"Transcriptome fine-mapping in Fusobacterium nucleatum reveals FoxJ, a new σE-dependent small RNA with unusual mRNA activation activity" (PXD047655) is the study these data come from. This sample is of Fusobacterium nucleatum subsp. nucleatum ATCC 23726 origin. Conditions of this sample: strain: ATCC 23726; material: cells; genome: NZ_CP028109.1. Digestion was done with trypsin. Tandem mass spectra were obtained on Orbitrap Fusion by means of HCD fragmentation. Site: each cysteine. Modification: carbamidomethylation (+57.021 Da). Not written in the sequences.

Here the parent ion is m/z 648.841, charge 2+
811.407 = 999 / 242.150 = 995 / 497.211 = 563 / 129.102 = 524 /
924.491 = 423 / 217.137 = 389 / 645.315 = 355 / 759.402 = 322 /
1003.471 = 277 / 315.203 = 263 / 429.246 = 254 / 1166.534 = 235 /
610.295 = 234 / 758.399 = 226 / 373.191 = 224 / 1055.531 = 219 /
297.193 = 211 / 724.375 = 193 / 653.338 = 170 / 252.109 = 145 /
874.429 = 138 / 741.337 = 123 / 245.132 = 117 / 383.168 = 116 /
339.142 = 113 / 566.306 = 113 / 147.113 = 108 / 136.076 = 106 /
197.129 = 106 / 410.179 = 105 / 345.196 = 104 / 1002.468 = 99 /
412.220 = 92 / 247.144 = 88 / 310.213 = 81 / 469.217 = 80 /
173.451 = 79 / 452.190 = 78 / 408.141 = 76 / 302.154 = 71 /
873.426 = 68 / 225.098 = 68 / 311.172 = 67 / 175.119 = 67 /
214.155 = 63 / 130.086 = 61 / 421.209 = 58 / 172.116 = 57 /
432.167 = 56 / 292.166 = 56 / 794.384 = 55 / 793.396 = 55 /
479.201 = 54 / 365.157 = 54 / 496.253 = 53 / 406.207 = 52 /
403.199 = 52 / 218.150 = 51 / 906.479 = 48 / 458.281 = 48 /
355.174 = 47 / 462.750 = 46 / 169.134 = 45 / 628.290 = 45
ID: AGIMISASHNPAK
P(correct): 0.99
Alternatives: n/a
PTMs: none | Formula: C55H93N17O17S | Share of listed intensity explained: 62% | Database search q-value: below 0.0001 | Species: Fusobacterium nucleatum | Neutral mass: 1295.667 Da | Residues whose order the peaks leave open: A1-I3
Annotation: 147.11 y1 +K, 218.15 y2 +A, 315.20 y3 +P, 429.25 y4 +N, 566.31 y5 +H, 653.34 y6 +S, 724.38 y7 +A, 811.41 y8 +S, 406.21 y8²⁺, 924.49 y9 +I, 462.75 y9²⁺, 1055.53 y10 +M, 242.15 b3 +AGI, 373.19 b4 +M, 129.10 y1-H2O, 130.09 y1-NH3, 297.19 y3-H2O, 412.22 y4-NH3, 793.40 y8-H2O, 794.38 y8-NH3, 906.48 y9-H2O, 214.16 a3, 345.20 a4, 217.14 IM-CO internal, 225.10 SH internal, 245.13 IM internal, 252.11 HN internal, 302.15 GIM internal, 339.14 SHN internal, 383.17 SASH internal, 403.20 MISA internal, 410.18 ASHN internal
Probable second peptide in the scan: KYEDLPVNCR (2+, m/z 647.32): 175.12 y1, 292.17 b2, 421.21 b3, 645.32 y5, 758.40 y6, 873.43 y7, 1002.47 y8